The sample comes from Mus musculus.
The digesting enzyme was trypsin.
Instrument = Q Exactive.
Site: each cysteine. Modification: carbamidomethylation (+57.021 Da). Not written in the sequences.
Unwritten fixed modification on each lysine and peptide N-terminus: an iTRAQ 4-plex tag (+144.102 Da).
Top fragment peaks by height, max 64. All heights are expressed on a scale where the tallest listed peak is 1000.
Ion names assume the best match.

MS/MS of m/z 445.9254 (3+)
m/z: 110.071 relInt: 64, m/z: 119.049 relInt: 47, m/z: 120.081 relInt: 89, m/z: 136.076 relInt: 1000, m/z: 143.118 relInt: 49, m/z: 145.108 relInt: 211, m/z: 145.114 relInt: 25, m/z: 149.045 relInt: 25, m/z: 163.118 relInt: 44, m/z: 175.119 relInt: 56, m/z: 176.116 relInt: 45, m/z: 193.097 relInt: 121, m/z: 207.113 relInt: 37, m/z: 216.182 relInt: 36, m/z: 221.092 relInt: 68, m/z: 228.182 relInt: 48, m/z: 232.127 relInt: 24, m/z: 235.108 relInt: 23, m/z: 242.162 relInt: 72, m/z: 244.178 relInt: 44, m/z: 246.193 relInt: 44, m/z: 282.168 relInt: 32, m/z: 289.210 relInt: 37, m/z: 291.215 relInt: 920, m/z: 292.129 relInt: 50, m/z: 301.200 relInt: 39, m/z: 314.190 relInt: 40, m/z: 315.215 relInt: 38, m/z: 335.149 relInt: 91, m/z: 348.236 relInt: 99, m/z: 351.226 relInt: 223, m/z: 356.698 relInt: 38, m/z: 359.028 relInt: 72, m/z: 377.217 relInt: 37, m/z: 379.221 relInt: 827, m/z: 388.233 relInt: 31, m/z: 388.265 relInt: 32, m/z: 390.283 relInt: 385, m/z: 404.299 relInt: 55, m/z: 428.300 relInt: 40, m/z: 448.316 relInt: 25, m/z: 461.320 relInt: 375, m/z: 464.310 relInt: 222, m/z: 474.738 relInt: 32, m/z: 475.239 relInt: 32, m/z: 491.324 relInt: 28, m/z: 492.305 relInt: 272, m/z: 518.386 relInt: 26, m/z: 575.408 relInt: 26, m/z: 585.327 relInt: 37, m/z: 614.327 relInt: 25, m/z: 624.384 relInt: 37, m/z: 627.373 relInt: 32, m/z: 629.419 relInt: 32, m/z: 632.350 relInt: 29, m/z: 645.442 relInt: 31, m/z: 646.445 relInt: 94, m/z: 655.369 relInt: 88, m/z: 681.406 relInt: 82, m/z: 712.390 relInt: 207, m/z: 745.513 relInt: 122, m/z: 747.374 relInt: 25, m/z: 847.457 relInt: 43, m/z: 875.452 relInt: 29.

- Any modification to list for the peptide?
  No modifications to list.

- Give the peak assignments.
  imm. H = 110.071, imm. Y = 136.076, intact tag = 145.108, internal YG-CO = 193.097, internal YA-CO = 207.113, internal YG = 221.092, internal YA = 235.108, b1 = 242.162, y1 = 291.215, internal GYA = 292.129, a2 = 351.226, b5^2 = 356.698, b2 = 379.221, y2 = 390.283, y3 = 461.320, a3 = 464.310, b3 = 492.305, y4 = 624.384, a4 = 627.373, b4 = 655.369, y5 = 681.406, b5 = 712.390, a6 = 847.457, b6 = 875.452

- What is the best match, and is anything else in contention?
  PHIYGYAVK, probability 99%